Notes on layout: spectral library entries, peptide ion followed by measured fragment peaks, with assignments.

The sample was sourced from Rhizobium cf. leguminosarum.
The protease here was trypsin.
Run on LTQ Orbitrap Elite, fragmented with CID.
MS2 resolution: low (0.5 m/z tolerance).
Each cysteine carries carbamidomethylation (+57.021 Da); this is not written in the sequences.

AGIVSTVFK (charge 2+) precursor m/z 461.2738
146.84 2
154.96 4
168.90 4
174.83 3
196.91 8
198.87 2
202.92 4
212.78 4
213.84 4
230.89 3
231.84 2
232.86 5
233.83 2
241.86 30 <b3>
260.91 8
261.86 4
264.91 7
288.03 2
294.00 6 <y2>
295.94 9
301.91 4
313.00 16 <a4>
330.90 2
341.02 24 <b4>
346.00 2
346.36 2
348.06 2
360.01 2
361.01 4
387.94 2
389.09 2
390.01 7
391.01 2
393.07 2 <y3>
396.51 2
397.02 52 <y7(2+)>
403.53 2
403.95 3
405.94 2
425.60 3
427.36 2
428.00 8 <b5>
430.52 2
431.56 2
433.03 2
438.13 2
439.09 9
439.54 6
440.00 2
442.32 2
443.02 12
443.98 6
445.60 2
446.10 2
447.55 4
451.51 7
452.07 13 <precursor-H2O(2+)>
452.94 2
468.75 2
494.16 10 <y4>
495.09 2 <y4 iso1>
495.68 7
496.05 8
503.21 2
504.07 3
508.02 6
524.12 2
524.46 2
529.04 2
545.10 3
546.12 2
560.17 5
561.15 6
562.10 2
575.19 4
576.55 3
577.44 3
581.17 77 <y5>
582.09 4 <y5 iso1>
584.21 3
584.69 2
585.03 2
590.60 3
610.29 3 <b7-H2O>
621.17 3
628.26 2
659.20 10
660.19 15
661.26 3
677.19 2
680.22 100 <y6>
681.26 7 <y6 iso1>
692.20 23
695.28 4
697.35 2
757.27 2 <b8-H2O>
775.20 3
793.32 6 <y7>
850.29 5 <y8>
877.36 2
Confidence: 0.99

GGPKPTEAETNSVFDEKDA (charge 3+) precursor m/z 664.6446
232.94 2
270.97 4
287.91 2
315.88 8
316.91 2
332.94 2
377.92 6
386.01 1
398.09 2
400.01 3
415.01 5
415.93 2
417.04 2
418.00 4
425.09 2
427.06 2
433.95 2
435.09 100
435.97 6
444.99 1
458.16 2
458.45 2
462.10 1
484.60 2
491.10 2
500.06 1
507.58 4
508.00 2
530.02 2
532.03 2
532.67 2
533.11 4
541.59 3
542.14 2
550.16 59
551.03 3
554.54 1
576.15 2
576.65 3
577.16 5 <y5>
578.03 2 <y5 iso1>
584.52 1
585.10 4
585.64 4
586.03 5
591.06 2
596.69 1
603.24 1
613.19 1
616.75 2
617.54 2
621.29 2
625.67 5
626.17 12 <b13-H2O(2+) or b13-NH3(2+)>
629.30 10
630.12 3
635.05 19 <b13(2+)>
635.56 8
644.14 1
644.59 2
646.28 2
647.16 10
648.16 19
649.09 2
652.96 11
656.13 3
656.53 4
657.05 2
699.60 4
700.07 2
706.13 2
708.22 4
708.76 6
724.19 14 <y6>
725.19 6 <y6 iso1>
757.20 2
765.69 2
766.08 2
821.20 1
821.76 2
822.15 3
823.19 2
824.14 2
830.77 11 <b16(2+)>
831.13 3
886.30 2
888.86 2
894.28 4
894.72 21 <b17(2+)>
895.20 13
895.70 3
915.29 23
916.20 6
951.86 3
952.34 14 <b18(2+)>
952.72 13
1014.40 4
1015.41 1
1120.40 4
1121.35 2
Confidence: 0.99